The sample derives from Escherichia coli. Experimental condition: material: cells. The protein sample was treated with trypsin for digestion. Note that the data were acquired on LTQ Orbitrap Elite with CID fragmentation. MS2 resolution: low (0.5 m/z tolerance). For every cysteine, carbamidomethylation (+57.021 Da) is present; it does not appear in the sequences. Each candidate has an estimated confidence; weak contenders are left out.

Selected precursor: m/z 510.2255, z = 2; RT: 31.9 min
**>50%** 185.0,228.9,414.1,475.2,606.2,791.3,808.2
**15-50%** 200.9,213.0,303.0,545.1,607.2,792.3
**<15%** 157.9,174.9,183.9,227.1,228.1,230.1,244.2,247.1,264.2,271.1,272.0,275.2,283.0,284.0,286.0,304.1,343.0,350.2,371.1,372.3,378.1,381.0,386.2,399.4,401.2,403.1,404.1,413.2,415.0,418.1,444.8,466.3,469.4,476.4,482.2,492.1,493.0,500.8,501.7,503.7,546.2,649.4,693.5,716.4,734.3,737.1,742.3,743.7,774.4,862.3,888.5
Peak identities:
b(1) 157.9
y(1) 174.9
a(2) 200.9
b(2) 228.9
b(3) 286.0
y(2) 304.1
b(4) 414.1
b(4) M+1 415.0
y(3) 418.1
y(4) 475.2
y(4) M+1 476.4
b(5) 545.1
b(5) M+1 546.2
y(5) 606.2
y(5) M+1 607.2
y(6) 734.3
y(7) 791.3
y(7) M+1 792.3
y(8) 862.3
Ranked matches:
#1 [+26.0157]-MAGQMGNER (probable, 85%)
#2 something unlisted (unlikely, 15%)
Modifications: an acetaldehyde adduct on the N-terminus; Mass error: +3.9 ppm; Matched intensity: 52%; Cleavages seen: 8 of 8; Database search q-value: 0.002; Order not fixed by the main ion series: none